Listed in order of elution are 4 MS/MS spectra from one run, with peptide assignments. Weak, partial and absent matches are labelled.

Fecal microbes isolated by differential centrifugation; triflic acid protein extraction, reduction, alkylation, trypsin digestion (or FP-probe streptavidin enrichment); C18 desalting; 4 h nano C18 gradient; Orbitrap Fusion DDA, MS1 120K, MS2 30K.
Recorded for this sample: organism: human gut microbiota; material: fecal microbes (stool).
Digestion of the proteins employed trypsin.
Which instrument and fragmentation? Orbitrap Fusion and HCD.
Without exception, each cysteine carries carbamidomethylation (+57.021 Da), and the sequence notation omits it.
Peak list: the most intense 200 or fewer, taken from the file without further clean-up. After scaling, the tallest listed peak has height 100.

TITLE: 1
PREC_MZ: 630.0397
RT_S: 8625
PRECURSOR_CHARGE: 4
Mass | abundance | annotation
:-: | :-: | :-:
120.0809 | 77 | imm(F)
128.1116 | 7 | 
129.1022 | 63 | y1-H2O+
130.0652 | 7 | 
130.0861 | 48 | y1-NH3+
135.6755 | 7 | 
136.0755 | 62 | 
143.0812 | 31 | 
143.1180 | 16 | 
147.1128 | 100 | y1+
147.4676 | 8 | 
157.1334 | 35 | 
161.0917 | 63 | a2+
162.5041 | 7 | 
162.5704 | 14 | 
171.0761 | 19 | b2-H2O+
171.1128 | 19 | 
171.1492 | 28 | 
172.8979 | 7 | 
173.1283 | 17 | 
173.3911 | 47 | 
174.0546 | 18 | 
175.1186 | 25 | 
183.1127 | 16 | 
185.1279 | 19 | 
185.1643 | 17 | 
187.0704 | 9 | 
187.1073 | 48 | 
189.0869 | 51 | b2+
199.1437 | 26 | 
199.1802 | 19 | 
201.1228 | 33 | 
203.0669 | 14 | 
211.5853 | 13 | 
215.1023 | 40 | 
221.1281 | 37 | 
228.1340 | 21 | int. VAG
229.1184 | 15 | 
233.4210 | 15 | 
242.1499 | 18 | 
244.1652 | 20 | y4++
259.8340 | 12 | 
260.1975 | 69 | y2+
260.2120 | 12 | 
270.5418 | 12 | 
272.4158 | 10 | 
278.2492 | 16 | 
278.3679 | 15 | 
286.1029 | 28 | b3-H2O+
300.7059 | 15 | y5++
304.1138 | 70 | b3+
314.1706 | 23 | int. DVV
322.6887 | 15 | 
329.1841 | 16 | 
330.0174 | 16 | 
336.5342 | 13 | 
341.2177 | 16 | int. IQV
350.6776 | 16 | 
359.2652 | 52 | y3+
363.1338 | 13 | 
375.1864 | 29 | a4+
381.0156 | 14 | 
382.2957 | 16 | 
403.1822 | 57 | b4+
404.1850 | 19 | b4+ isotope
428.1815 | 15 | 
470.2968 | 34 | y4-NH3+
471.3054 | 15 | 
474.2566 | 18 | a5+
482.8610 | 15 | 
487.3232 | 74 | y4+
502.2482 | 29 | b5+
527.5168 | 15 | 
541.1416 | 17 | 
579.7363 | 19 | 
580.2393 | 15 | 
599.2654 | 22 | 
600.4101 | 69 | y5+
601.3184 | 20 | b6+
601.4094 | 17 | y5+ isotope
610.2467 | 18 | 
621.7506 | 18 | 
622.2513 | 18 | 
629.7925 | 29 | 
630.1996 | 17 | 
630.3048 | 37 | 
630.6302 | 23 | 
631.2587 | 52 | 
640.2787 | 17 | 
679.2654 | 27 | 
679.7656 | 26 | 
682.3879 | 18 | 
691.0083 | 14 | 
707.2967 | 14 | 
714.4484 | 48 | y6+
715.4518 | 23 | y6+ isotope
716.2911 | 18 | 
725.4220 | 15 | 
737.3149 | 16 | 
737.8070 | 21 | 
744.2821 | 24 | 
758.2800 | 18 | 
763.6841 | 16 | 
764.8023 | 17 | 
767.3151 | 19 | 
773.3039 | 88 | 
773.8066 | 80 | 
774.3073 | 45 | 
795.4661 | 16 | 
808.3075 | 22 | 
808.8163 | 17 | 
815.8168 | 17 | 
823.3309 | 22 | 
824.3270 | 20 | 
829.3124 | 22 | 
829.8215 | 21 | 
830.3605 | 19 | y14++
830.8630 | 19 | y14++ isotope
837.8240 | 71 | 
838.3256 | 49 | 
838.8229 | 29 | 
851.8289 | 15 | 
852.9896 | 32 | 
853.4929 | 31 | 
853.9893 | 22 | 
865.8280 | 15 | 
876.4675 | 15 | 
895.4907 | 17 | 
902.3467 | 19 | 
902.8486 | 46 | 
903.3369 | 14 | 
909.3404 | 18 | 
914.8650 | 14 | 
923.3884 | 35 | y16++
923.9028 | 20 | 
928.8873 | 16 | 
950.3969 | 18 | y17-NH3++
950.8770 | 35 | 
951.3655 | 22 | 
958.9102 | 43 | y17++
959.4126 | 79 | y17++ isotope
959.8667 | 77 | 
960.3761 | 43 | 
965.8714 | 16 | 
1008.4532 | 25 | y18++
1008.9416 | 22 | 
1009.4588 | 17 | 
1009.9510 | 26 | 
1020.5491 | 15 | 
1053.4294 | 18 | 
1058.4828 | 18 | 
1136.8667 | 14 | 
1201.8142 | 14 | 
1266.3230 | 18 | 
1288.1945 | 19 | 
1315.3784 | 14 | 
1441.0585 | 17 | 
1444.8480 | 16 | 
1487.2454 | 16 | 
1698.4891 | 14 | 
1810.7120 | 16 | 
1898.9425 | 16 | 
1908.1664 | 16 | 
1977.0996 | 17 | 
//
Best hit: TSDVVVAGEFDQGSDEENIQVLK plus a potassium ion in place of a proton (+37.956 Da), site not determined, fairly confident, 90%
Measured neutral mass: 2516.130 Da

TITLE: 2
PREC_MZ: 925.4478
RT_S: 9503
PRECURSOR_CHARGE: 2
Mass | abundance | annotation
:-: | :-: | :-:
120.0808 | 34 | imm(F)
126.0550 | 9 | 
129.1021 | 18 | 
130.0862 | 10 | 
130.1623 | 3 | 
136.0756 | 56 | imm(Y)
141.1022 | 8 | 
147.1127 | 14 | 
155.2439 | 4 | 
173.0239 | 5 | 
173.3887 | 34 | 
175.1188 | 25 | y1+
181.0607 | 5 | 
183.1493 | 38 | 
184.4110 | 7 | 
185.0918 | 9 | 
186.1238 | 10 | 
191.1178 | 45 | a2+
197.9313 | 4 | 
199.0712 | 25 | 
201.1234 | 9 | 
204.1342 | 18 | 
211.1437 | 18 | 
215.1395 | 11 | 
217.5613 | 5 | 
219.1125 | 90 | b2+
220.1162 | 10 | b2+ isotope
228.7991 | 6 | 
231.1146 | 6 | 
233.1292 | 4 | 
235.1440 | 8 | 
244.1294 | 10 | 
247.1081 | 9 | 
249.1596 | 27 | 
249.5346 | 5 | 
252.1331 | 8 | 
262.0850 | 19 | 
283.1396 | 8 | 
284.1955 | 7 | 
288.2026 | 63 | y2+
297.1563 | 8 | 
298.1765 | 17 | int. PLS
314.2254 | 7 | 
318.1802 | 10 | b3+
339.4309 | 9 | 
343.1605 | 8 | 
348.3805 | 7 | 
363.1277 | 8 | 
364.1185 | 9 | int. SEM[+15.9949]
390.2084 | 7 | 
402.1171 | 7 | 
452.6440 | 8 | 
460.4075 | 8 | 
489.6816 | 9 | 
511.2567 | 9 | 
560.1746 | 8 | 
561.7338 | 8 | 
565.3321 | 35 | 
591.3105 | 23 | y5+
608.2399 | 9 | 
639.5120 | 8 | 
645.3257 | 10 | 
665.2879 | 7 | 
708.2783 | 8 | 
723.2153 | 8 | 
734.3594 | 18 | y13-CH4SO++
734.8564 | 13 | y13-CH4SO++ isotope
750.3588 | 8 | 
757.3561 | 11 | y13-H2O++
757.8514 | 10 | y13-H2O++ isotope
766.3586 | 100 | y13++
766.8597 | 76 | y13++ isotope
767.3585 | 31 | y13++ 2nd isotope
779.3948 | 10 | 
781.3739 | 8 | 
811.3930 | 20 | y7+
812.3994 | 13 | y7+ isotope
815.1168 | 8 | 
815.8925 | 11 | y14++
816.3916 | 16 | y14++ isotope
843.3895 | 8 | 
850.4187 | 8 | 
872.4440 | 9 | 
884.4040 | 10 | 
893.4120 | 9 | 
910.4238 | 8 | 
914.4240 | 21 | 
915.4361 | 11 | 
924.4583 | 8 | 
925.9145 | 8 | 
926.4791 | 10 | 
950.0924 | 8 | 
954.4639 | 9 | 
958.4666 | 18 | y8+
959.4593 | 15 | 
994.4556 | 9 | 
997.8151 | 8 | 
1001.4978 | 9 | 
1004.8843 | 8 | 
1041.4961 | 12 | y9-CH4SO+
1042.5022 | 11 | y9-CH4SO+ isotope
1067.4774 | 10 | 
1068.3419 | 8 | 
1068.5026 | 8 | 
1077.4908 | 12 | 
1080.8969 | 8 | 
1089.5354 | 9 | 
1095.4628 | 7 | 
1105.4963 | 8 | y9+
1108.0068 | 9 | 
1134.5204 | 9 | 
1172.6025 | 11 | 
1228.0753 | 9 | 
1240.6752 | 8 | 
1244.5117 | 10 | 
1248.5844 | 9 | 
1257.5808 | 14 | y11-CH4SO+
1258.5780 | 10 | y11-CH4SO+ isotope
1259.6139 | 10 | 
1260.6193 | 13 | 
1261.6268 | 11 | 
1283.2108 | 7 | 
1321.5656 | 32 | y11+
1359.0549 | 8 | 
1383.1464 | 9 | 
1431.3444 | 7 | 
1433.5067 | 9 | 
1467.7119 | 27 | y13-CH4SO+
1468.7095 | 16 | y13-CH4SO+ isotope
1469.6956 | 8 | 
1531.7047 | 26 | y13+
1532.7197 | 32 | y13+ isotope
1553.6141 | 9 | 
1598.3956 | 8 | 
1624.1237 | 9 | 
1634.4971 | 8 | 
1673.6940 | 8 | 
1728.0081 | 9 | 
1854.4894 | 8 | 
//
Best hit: AFVPLSEM[+15.9949]FGYSTDLR at M+1, confident, 99%
Chemical formula: C84H125N19O26S
Monoisotopic mass: 1847.8764 Da
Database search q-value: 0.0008
Measured neutral mass: 1848.881 Da (M+1 peak)

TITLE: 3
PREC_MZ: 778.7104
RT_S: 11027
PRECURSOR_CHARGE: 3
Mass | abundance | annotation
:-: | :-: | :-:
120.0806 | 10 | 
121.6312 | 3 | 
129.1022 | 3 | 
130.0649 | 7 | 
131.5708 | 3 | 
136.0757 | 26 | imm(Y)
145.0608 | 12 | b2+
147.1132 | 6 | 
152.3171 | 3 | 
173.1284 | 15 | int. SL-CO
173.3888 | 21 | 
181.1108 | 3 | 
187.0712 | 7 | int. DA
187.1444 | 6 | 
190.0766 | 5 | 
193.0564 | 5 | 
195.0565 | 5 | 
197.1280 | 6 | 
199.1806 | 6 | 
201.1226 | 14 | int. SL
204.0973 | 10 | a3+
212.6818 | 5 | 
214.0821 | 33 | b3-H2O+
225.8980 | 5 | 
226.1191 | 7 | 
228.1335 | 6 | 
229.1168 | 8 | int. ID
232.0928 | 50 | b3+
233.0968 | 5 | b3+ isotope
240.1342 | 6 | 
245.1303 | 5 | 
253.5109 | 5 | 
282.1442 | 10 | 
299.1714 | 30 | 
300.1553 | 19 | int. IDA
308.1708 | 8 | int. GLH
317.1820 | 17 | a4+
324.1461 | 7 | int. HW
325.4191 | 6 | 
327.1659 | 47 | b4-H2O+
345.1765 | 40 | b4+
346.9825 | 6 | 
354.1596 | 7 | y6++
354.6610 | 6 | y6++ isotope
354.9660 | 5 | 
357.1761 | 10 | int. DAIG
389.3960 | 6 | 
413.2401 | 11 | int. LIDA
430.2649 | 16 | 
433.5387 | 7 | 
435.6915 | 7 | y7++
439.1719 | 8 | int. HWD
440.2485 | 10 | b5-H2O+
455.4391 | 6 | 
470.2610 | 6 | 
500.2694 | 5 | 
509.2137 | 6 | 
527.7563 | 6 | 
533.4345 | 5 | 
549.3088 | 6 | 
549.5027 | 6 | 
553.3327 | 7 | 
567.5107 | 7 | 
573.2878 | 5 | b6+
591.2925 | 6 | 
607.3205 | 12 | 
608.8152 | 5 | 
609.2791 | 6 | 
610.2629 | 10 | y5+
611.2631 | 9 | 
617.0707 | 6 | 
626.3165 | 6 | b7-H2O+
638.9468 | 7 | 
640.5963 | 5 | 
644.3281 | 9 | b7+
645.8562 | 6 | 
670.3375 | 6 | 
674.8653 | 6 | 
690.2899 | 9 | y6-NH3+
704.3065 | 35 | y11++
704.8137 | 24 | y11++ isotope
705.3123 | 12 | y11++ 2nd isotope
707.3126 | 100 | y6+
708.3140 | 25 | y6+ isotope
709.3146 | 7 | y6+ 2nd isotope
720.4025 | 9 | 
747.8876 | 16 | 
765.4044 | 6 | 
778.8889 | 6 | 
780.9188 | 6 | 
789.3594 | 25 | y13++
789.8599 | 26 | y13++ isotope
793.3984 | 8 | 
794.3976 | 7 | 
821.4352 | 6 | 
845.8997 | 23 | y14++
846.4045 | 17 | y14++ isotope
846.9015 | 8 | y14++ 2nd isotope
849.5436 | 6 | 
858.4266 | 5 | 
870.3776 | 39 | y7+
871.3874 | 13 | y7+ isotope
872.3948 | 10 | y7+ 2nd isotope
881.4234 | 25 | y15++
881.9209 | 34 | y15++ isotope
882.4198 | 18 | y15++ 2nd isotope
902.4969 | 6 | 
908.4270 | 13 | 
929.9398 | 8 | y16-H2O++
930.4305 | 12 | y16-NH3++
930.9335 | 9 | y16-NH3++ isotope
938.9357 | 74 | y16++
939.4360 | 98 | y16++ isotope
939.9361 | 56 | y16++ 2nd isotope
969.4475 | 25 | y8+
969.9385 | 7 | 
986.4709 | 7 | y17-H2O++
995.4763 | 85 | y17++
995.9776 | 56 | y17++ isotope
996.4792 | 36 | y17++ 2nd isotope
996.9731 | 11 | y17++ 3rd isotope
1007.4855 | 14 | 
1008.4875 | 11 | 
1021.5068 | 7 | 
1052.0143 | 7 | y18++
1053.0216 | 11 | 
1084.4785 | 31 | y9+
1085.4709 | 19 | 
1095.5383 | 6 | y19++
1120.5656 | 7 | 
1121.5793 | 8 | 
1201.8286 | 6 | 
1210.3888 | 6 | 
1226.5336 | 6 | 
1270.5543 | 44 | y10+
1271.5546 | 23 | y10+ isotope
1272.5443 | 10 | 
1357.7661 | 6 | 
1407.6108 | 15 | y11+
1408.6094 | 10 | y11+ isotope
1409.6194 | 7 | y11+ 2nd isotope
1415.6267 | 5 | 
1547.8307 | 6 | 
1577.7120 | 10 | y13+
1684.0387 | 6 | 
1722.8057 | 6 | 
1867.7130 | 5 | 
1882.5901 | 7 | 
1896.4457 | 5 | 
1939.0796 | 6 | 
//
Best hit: SGSLIDAIGLHWDVYPSSCSR[+14.0157], leaning, 65%; or anything else, doubtful, 35%
Measured neutral mass: 2333.109 Da

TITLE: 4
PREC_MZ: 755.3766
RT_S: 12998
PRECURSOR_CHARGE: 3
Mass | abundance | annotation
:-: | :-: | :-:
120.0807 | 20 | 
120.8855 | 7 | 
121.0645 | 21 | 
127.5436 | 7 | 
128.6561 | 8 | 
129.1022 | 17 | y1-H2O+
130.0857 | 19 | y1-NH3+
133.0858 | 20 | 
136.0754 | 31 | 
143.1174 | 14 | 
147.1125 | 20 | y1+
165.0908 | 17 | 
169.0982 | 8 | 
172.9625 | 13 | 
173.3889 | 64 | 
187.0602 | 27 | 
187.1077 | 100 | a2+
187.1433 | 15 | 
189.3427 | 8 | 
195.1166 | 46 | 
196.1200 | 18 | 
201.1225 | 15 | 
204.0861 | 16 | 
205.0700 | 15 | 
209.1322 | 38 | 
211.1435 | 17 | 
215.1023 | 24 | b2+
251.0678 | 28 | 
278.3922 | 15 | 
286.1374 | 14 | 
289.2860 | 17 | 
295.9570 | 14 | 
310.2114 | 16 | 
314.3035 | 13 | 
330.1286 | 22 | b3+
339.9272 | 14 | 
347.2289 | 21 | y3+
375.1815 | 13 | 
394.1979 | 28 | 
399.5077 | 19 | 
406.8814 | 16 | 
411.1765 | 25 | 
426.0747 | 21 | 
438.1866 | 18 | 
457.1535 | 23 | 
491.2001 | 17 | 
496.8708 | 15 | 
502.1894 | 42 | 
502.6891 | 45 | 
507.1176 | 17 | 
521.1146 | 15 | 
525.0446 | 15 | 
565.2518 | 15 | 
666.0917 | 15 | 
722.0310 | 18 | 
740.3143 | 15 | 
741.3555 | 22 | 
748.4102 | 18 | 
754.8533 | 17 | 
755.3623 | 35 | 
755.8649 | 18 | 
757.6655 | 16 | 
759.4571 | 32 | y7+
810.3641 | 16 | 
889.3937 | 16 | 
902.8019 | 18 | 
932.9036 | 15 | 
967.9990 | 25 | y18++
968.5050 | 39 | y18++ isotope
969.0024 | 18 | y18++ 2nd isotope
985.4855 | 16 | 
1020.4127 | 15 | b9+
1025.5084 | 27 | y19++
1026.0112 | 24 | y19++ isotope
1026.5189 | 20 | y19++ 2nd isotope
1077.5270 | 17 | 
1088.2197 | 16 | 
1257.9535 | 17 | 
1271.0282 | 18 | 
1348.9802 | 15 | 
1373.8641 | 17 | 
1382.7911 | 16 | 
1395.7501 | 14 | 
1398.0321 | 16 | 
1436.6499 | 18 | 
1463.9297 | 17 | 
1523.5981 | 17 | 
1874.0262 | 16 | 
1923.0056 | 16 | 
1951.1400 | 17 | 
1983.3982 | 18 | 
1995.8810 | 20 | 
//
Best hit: DVDPDEVVEVGDTIEALVVTK + a sodium ion in place of a proton (+21.982 Da) (site open), tentative, 40%; or anything else, tentative, 60%
Measured neutral mass: 2263.108 Da